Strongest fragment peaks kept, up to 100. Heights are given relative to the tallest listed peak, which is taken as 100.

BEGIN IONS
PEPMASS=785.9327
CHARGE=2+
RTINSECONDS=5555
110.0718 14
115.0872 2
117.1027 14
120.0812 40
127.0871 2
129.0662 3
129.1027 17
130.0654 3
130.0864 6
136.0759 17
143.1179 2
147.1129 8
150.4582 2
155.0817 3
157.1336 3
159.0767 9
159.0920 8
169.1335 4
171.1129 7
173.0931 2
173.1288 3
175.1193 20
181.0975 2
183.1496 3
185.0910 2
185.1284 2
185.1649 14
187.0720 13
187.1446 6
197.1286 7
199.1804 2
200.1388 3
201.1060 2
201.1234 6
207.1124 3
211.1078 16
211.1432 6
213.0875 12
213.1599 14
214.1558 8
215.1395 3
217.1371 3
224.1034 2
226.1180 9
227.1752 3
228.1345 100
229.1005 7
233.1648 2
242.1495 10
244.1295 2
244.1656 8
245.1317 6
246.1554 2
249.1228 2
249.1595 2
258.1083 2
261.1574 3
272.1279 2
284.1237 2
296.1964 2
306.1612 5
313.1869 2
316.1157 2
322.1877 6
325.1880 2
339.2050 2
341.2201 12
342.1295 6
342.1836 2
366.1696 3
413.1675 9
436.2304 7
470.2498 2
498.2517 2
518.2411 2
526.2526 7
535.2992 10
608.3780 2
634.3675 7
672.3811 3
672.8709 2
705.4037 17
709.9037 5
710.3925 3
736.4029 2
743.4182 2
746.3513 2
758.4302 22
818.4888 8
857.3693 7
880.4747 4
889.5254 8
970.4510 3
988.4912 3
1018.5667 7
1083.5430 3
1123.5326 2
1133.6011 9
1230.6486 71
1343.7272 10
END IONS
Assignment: VQLPDEAIAVVFNR [0.98]
Formula: C71H115N19O21
Explained intensity: 56%
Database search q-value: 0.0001
Protein match: histidine kinase (MXAN_5715, Q1D0H0)
Protein positions: 269-282
Species: Myxococcus xanthus
Observed mass: 1569.851 Da
Stretches of unproven order: F12-N13
Annotation:
m/z 120.08: immonium F
m/z 143.12: AV-28 internal
m/z 157.13: AI-28 internal
m/z 171.11: AV internal
m/z 175.12: y1
m/z 183.15: LP-28 internal
m/z 185.09: PD-28 internal
m/z 185.13: AI internal
m/z 200.14: a2
m/z 211.11: b2-17
m/z 211.14: LP internal
m/z 213.09: PD internal
m/z 214.16: QL-28 internal
m/z 228.13: b2
m/z 242.15: QL internal
m/z 316.12: DEA internal
m/z 339.21: QLP internal
m/z 341.22: b3
m/z 342.13: PDE internal
m/z 413.17: PDEA internal
m/z 436.23: y3
m/z 526.25: PDEAI internal
m/z 535.30: y4
m/z 634.37: y5
m/z 705.40: y6
m/z 736.40: y13^2+
m/z 818.49: y7
m/z 889.53: y8
m/z 1018.57: y9
m/z 1133.60: y10
m/z 1230.65: y11
m/z 1343.73: y12

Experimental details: Sampled organism(s): Myxococcus xanthus DK 1622. The sample: strain: DK1622 derivative. Proteins were subjected to digestion with trypsin. The instrument used was Q Exactive.